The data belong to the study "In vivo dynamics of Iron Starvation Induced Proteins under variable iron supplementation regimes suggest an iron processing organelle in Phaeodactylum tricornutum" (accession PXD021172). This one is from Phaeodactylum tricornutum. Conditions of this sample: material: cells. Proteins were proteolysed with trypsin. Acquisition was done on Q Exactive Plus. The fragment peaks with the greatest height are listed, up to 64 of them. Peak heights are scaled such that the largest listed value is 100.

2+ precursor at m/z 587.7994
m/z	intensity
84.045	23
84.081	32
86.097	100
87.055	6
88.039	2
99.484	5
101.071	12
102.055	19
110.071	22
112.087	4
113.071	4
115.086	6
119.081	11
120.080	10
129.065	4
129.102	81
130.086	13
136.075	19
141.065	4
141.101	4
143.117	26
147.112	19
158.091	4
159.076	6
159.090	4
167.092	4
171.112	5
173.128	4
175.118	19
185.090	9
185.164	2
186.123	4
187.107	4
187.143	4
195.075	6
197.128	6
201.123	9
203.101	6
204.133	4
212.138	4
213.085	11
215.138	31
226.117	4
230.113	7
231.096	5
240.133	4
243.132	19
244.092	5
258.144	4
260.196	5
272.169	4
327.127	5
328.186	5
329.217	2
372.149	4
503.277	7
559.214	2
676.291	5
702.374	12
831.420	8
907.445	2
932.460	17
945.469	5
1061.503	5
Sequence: LETEAQD[+57.0215]ALK - 0.75
Peaks accounted for: y1 147.112, y2 260.196, y4 503.277, y6 702.374, y7 831.420, y8 932.460, y9 1061.503, b2 243.132, y1-H2O 129.102, y1-NH3 130.086, a2 215.138, AQD[+57.0215] internal 372.149, immonium E-H2O 84.045, immonium K-NH3 84.081, immonium L/I 86.097, immonium Q 101.071, immonium E 102.055